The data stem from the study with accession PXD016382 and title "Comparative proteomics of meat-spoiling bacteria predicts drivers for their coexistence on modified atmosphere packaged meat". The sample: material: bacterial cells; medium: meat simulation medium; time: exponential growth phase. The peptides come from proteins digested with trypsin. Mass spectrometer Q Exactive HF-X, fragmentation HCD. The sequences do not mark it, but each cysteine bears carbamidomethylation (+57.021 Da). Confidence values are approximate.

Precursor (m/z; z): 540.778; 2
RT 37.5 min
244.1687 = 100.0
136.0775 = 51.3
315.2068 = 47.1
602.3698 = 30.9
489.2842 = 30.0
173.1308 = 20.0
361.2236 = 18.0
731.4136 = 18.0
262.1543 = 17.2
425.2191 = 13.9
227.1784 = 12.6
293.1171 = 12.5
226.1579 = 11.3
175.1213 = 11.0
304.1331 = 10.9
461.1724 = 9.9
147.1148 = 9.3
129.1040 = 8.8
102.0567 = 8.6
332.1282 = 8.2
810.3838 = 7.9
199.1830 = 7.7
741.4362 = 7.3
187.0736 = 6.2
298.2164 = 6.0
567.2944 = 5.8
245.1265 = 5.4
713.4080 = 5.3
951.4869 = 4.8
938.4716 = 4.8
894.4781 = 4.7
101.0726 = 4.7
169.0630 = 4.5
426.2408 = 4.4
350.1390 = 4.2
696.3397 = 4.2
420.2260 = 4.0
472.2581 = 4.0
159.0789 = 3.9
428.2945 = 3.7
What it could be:
1. EGYELQVSR - almost certain
PTMs: none | Formula: C46H73N13O17 | Theoretical neutral mass: 1079.5247 Da | Measured neutral mass: 1079.541 Da | Stretches of unproven order: E1-G2
Identified fragments:
101.0726	Imm-Q
102.0567	a1+
136.0775	Imm-Y
159.0789	a2+
169.0630	b2-H2O+
175.1213	y1+
187.0736	b2+
245.1265	y2-NH3+
262.1543	y2+
293.1171	internal YE
332.1282	b3-H2O+
350.1390	b3+
361.2236	y3+
461.1724	b4-H2O+
472.2581	y4-NH3+
489.2842	y4+
602.3698	y5+
713.4080	y6-H2O+
731.4136	y6+
894.4781	y7+